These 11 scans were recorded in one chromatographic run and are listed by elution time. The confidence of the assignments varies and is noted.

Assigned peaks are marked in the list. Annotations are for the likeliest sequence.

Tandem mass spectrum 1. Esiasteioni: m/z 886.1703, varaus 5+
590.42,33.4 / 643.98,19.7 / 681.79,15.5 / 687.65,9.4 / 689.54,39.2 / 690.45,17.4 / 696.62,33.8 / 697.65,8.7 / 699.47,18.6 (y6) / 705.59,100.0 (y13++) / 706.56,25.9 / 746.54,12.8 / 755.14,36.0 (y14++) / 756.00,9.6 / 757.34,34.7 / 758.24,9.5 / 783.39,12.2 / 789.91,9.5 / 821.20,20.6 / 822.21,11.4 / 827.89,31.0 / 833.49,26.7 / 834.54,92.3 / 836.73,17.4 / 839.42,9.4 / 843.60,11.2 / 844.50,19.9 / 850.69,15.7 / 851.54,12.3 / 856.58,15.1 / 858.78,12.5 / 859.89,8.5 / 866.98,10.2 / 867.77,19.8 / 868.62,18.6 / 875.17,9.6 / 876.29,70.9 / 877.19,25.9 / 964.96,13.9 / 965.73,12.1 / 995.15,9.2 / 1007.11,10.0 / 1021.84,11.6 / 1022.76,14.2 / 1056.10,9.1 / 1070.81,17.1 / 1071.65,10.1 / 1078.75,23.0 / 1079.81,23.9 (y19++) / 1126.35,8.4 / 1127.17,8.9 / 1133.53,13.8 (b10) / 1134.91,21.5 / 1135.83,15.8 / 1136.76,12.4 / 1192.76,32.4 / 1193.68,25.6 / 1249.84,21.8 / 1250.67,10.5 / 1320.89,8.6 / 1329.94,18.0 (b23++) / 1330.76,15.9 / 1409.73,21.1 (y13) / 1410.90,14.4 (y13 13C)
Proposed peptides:
1. IGDTC[Carbamidomethyl]DNNQDIDEDGHQNN[Deamidated]LDNC[Carbamidomethyl]PYVPNANQADHDKDGK, probability 30%
2. IGDTC[Carbamidomethyl]DNNQDIDEDGHQNNLDN[Deamidated]C[Carbamidomethyl]PYVPNANQADHDKDGK, probability 25%
3. IGDTC[Carbamidomethyl]DNNQDIDEDGHQN[Deamidated]NLDNC[Carbamidomethyl]PYVPNANQADHDKDGK, probability 10%
4. IGDTC[Carbamidomethyl]DNNQDIDEDGHQNNLDNC[Carbamidomethyl]PYVPNANQADHDKDGK as its M+1 isotope, probability 5%

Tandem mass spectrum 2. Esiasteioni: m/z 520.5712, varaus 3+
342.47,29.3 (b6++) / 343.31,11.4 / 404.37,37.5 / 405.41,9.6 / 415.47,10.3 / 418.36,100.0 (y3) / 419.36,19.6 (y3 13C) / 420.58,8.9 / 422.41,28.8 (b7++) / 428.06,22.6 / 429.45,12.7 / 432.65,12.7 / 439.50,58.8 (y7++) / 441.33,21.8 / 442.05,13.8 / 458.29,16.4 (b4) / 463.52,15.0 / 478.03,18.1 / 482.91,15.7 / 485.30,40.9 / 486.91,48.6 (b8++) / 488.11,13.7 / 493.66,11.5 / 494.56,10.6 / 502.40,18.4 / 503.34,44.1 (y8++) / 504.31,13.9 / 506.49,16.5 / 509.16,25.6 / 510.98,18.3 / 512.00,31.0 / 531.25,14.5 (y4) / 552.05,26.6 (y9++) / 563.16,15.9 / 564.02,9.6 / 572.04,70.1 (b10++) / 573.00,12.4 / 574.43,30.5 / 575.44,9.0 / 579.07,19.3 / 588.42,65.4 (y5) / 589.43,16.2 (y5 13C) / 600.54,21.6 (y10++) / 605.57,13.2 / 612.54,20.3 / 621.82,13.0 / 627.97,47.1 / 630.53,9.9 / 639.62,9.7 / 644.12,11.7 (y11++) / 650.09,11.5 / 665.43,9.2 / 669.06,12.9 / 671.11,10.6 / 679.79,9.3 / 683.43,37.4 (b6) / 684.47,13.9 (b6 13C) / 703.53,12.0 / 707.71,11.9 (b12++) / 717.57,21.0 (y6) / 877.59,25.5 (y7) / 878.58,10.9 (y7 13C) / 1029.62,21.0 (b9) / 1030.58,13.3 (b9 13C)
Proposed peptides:
1. WSSPPQC[Carbamidomethyl]EGLPC[Propionamide]K, probability 70%

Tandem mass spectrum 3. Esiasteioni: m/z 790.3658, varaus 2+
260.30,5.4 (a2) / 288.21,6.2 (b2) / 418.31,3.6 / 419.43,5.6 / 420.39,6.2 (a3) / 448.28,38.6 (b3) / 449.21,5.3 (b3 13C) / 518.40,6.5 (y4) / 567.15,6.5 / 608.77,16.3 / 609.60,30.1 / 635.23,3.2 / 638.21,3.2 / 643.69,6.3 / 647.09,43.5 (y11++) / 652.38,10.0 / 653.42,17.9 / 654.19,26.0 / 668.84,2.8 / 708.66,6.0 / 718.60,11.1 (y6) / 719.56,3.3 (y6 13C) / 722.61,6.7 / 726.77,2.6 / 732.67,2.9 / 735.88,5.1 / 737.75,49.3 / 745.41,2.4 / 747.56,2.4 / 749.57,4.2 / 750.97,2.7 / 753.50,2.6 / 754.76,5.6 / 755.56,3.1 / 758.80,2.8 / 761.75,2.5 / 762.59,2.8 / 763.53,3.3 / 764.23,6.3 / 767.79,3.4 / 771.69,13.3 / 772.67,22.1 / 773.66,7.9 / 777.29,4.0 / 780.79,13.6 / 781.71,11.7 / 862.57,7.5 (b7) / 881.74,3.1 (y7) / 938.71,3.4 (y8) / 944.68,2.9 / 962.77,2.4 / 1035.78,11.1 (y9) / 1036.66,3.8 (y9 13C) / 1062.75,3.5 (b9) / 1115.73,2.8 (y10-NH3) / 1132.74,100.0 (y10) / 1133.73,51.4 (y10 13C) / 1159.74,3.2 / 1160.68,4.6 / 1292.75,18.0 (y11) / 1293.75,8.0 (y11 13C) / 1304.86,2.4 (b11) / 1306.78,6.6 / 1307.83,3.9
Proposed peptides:
1. C[Propionamide]IC[Carbamidomethyl]PPGYSLQNEK, probability 75%

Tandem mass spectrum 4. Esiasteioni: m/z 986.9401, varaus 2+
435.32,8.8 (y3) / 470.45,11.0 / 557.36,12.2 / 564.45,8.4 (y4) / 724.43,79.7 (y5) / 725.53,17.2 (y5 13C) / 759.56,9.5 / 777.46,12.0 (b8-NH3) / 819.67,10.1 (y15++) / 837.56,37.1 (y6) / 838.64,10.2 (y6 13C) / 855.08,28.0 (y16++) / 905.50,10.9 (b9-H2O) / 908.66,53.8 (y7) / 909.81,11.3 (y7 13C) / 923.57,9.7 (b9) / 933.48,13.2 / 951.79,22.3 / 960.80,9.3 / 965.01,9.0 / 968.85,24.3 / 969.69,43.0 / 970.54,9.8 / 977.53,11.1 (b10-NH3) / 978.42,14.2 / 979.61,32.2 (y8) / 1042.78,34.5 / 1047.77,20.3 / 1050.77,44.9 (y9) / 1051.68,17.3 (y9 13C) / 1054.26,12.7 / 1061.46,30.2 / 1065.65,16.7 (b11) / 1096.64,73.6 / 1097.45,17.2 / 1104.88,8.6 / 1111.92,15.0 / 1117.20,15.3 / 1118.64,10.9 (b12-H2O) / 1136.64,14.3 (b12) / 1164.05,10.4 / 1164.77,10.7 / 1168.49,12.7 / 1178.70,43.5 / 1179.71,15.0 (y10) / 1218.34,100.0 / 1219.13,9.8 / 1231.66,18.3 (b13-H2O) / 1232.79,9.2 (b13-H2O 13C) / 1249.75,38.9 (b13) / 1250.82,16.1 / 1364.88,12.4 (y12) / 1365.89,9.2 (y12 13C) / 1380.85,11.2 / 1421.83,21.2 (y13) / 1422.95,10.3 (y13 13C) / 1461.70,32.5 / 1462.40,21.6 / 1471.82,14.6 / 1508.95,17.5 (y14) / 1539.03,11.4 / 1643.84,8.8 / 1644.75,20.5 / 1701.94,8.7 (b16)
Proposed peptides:
1. TYAESGNAQ[Deamidated]AAAIC[Carbamidomethyl]EYPR, probability 65%
2. TYAESGN[Deamidated]AQAAAIC[Carbamidomethyl]EYPR, probability 25%

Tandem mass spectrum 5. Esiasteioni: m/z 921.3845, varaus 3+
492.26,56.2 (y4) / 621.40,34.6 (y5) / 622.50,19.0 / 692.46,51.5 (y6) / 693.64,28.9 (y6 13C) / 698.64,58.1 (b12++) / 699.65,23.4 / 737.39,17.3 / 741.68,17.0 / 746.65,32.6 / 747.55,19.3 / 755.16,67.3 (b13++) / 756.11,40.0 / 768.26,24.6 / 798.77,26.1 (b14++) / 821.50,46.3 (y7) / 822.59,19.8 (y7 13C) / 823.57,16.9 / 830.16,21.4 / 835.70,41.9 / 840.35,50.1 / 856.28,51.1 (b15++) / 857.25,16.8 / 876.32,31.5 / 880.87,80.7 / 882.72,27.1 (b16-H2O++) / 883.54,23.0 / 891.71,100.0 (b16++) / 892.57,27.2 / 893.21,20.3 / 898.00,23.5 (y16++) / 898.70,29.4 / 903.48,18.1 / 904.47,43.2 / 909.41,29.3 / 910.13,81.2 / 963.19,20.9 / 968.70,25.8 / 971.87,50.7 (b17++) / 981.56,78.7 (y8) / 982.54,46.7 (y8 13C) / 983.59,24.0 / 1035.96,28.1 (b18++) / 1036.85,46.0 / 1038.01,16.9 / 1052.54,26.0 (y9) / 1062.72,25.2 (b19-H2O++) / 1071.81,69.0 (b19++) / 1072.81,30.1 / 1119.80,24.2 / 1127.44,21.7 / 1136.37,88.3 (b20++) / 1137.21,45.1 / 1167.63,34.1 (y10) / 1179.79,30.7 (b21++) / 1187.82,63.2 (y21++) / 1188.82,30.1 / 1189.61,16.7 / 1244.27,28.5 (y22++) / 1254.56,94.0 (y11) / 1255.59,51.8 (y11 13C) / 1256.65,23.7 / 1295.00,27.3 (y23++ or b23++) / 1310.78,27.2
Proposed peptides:
1. C[Propionamide]TLPEHESPSQDISDAC[Carbamidomethyl]EAESTER, probability 35%

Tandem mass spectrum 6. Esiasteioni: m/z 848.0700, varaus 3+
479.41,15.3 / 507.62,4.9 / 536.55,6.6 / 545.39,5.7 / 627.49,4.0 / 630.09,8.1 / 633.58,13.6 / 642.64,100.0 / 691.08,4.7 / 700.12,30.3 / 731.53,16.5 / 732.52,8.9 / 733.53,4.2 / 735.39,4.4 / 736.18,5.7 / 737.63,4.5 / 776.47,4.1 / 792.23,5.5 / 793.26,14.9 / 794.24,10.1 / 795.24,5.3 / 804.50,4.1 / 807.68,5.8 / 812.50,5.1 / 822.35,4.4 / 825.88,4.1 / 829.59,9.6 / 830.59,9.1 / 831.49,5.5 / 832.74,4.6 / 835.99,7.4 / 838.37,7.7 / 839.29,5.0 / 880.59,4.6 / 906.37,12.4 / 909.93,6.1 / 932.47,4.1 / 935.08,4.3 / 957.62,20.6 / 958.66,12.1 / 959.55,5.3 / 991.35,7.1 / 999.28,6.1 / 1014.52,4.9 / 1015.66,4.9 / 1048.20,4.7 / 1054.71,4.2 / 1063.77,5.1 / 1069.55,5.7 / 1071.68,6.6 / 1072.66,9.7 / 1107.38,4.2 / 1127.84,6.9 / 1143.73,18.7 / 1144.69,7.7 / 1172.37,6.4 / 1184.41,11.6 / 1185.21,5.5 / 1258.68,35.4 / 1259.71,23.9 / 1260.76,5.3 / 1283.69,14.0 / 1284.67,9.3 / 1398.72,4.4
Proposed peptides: unassigned

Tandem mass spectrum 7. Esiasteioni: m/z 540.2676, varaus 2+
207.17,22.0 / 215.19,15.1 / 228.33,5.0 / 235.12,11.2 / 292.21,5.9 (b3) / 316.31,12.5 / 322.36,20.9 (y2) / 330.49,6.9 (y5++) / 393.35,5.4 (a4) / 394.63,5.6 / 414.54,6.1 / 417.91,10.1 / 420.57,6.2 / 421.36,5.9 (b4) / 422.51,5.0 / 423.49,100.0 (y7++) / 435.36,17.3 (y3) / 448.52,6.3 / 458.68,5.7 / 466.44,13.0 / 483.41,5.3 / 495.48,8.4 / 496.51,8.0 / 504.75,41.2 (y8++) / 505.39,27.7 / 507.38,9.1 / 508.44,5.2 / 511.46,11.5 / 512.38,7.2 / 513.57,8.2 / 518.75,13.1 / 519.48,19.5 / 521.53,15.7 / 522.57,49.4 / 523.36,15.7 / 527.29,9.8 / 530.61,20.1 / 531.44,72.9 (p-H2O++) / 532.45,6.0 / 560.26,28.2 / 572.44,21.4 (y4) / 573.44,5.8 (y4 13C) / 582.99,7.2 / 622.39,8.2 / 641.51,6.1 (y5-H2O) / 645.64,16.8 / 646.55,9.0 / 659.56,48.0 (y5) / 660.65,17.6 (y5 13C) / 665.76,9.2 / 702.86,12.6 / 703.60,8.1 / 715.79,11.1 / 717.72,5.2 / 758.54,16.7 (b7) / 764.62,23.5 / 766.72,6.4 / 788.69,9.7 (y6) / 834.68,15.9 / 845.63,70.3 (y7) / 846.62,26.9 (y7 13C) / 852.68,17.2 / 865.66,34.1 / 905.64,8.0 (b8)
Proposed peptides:
1. AYGESHLFR, probability 99%

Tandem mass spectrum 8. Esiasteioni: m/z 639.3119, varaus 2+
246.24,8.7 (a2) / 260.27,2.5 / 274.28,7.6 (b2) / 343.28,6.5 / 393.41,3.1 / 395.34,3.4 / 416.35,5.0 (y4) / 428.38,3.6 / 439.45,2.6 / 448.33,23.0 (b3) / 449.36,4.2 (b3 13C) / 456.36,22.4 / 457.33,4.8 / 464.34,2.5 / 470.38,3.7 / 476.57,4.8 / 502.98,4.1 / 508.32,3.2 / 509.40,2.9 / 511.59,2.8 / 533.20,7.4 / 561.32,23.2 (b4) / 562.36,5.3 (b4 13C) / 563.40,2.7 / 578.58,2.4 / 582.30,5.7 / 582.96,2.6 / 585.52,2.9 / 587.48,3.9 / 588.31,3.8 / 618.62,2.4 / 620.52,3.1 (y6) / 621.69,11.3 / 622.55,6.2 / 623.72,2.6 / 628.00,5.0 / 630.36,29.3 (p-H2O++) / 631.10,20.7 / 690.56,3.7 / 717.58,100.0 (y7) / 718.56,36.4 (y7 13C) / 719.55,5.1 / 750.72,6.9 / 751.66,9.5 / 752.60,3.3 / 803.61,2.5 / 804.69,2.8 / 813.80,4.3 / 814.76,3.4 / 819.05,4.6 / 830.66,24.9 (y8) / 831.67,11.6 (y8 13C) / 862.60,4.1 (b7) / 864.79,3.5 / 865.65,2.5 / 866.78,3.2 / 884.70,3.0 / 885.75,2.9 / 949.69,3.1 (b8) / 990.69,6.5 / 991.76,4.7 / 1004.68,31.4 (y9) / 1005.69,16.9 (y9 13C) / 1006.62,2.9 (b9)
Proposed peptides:
1. C[Carbamidomethyl]LC[Propionamide]LPGFSGPR, probability 90%

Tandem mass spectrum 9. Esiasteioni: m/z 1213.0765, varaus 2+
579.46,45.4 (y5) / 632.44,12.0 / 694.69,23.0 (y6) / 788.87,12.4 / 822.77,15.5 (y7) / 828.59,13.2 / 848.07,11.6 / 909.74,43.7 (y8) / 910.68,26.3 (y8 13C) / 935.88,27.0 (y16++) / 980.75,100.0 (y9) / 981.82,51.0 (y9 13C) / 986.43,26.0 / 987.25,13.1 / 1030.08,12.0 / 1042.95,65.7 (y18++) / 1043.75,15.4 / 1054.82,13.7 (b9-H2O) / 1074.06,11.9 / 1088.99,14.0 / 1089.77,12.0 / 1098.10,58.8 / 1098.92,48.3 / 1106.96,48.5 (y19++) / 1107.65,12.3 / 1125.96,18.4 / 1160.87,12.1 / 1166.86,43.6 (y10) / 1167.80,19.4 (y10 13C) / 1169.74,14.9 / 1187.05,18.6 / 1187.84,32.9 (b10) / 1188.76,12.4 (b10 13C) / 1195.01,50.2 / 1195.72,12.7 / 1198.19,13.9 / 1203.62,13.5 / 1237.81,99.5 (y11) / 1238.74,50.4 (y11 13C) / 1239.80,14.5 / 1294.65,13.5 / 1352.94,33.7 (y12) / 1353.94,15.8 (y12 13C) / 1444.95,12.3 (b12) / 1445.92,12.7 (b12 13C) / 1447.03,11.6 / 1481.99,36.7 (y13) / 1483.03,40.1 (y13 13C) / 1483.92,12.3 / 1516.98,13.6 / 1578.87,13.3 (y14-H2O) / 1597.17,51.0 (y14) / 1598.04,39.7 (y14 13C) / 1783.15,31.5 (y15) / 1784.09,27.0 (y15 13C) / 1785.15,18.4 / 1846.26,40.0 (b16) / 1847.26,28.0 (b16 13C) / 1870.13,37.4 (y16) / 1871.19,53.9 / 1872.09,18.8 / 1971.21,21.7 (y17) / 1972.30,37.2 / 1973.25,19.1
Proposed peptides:
1. VLQLTSWDEDAWASKDTEAMK as its M+1 isotope, probability 98%

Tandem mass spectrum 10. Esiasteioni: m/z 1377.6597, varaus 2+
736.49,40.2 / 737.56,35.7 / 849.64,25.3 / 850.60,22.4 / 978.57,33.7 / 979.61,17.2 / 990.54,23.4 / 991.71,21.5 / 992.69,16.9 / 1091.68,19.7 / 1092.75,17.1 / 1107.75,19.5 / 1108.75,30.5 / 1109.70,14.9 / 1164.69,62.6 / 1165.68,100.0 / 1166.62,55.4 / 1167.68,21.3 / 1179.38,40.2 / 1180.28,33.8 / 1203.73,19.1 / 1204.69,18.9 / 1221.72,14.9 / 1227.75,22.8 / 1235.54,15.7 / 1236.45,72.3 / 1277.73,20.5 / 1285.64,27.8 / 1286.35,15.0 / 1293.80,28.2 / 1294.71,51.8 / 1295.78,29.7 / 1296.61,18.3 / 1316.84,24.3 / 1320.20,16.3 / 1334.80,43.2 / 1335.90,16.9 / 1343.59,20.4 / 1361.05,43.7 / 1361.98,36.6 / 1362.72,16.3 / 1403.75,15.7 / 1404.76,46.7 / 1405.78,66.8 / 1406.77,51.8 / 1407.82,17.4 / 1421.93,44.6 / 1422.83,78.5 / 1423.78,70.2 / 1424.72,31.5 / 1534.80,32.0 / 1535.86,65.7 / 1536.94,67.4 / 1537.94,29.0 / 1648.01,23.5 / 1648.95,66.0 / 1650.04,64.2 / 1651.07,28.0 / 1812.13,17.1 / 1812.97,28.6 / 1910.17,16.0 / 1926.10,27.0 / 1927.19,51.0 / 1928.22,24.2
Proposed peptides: no reliable match

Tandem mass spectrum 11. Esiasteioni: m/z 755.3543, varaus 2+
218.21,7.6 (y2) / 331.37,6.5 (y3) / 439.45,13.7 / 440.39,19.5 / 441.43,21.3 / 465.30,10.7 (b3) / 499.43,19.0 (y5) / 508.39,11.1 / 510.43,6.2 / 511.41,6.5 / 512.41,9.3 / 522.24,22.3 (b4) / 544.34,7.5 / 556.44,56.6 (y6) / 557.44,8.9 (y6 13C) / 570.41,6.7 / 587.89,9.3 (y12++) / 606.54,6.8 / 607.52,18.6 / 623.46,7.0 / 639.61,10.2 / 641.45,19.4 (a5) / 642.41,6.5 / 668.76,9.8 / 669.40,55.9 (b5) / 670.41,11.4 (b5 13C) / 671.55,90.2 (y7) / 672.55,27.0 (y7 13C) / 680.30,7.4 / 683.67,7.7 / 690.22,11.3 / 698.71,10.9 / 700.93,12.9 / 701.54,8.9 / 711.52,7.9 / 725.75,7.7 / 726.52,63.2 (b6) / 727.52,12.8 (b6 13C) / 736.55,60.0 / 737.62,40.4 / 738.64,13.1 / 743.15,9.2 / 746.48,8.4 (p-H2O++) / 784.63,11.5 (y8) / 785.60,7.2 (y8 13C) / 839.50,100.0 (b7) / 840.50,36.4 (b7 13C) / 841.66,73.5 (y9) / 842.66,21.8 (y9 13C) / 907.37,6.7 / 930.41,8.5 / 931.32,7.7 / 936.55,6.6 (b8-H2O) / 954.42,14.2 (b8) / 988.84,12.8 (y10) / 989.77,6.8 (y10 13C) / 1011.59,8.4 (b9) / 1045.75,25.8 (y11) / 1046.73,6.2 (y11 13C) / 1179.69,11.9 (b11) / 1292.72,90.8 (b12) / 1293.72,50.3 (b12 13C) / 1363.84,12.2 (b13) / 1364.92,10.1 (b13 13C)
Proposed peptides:
1. [Formyl]-C[Carbamidomethyl]FEGFGIDGPAIAK, probability 90%

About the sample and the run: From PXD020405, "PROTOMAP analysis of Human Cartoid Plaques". Sample origin: Homo sapiens. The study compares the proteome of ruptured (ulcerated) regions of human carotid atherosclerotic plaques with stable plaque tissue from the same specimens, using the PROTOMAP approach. The sample: material: carotid atherosclerotic plaque tissue; clinical group: carotid atherosclerosis; method: SDS-PAGE in-gel tryptic digest, label-free LC-MS/MS; fraction: gel band 3. Peptides were generated by digestion with trypsin. Fragmentation technique: CID. Fragment tolerance: 0.5 m/z.